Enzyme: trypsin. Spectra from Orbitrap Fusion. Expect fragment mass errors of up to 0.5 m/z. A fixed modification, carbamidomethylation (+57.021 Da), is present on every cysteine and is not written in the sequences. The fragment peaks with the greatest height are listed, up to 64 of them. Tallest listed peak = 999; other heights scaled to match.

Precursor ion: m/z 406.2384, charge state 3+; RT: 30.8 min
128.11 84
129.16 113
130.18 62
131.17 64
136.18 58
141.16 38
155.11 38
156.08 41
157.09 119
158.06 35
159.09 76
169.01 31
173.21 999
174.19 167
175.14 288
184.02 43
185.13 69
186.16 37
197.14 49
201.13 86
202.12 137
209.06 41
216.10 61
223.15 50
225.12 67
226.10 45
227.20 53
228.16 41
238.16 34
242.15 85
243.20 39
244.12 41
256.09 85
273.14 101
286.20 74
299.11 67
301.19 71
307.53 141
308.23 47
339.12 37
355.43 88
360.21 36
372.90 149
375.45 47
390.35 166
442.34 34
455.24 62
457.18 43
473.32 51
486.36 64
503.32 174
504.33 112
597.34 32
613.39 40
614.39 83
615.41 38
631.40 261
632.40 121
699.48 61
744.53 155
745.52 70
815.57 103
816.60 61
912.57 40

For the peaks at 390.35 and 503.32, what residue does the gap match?
The spacing of 112.97 matches leucine or isoleucine (L/I), whose residue mass is 113.08.

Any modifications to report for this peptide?
Nope.

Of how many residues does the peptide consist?
Number of residues: 11.

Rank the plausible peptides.
SINSALQLSKR (99%)

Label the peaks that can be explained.
175.14 y1+
390.35 y3+
503.32 y4+
631.40 y5+
744.53 y6+
372.90 y6++
815.57 y7+
201.13 b2+
473.32 b5+
157.09 y1-H2O+
286.20 y2-NH3+
486.36 y4-NH3+
613.39 y5-H2O+
614.39 y5-NH3+
455.24 b5-H2O+
173.21 a2+
615.41 y5-NH3+ isotope
632.40 y5+ isotope
745.52 y6+ isotope
816.60 y7+ isotope

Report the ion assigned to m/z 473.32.
At m/z 473.32 the ion is b5+, which denotes the first 5 residues (SINSA), charge 1+.